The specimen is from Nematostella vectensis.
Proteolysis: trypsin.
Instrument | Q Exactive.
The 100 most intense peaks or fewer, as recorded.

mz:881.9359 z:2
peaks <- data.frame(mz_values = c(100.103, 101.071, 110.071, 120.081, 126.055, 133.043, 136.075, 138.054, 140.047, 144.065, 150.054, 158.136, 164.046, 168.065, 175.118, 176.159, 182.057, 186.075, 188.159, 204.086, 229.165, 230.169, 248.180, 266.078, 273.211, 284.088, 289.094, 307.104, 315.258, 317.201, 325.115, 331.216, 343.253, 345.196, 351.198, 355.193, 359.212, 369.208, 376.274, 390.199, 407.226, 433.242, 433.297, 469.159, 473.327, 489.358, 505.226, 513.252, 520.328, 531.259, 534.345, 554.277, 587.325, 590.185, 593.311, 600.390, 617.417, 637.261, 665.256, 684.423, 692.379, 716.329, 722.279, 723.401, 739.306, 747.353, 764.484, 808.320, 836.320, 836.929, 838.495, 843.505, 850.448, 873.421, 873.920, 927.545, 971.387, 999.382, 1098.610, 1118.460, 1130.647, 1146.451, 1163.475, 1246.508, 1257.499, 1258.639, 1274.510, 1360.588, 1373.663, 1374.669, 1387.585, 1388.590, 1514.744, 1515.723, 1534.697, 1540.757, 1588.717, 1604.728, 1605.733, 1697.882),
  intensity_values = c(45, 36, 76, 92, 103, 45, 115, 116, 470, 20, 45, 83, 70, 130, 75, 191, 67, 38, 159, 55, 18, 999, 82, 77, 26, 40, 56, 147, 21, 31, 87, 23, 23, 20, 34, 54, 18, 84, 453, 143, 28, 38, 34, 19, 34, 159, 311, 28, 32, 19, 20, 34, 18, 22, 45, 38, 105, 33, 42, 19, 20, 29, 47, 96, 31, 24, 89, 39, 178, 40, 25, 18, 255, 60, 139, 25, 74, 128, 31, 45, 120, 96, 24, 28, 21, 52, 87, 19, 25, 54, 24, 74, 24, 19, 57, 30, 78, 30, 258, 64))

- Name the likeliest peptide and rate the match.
  (tmt)-C(cam)DC(cam)GNYFQLK(tmt) (almost certain, 99%)

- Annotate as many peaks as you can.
  230.169  tag ion
376.274  y1
505.226  b2
836.320  b5
489.358  y2
390.199  b1
999.382  b6
136.075  immonium Y
617.417  y3
1146.451  b7
120.081  immonium F
764.484  y4
1274.510  b8
971.387  a6
873.421  prec-NH3++
1258.639  y8
722.279  b4
133.043  immonium C(cam)
1118.460  a7
665.256  b3
808.320  a5
600.390  y3-NH3
101.071  immonium Q
637.261  a3
1098.610  y7
1246.508  a8
927.545  y5
1373.663  y9
1387.585  b9

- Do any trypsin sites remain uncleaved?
  There are none.